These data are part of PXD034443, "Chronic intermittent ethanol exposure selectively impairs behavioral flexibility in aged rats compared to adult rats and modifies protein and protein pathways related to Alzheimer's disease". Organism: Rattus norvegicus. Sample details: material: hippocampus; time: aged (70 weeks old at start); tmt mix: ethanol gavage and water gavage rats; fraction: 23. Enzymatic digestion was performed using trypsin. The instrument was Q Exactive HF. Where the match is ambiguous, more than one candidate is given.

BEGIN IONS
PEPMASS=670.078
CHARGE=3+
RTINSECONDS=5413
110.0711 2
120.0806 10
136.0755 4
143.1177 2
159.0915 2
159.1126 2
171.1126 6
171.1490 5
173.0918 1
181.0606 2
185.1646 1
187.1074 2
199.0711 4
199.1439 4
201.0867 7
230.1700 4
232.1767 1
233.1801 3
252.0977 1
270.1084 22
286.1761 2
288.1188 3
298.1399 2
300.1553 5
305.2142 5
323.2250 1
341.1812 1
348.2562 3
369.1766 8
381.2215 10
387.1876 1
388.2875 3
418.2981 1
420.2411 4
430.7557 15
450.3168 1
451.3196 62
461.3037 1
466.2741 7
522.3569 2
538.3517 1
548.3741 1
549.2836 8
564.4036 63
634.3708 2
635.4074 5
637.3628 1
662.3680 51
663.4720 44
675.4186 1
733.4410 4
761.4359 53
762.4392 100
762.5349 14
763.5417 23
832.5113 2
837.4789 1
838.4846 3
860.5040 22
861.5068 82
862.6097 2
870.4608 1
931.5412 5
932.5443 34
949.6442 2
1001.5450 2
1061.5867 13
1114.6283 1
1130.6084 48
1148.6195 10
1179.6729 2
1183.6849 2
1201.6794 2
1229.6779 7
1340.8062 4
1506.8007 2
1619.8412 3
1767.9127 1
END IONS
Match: [+304.2071]-DELVVAESVVVIK[+304.2071]
P(correct): 55%
Other contenders: [+304.2071]-DEIVVAESVVVIK[+304.2071] (45%)
The sequence fits with Ile and with Leu.
Measured neutral mass: 2007.212 Da
Annotation (first sequence):
* 270.1084 = internal AES-H2O
* 286.1761 = internal SVV
* 288.1188 = internal AES
* 300.1553 = internal VAE
* 305.2142 = whole tag
* 387.1876 = internal VAES
* 420.2411 = b1
* 451.3196 = y1
* 549.2836 = b2
* 564.4036 = y2
* 634.3708 = a3
* 662.3680 = b3
* 663.4720 = y3
* 733.4410 = a4
* 761.4359 = b4
* 762.5349 = y4
* 832.5113 = a5
* 860.5040 = b5
* 931.5412 = b6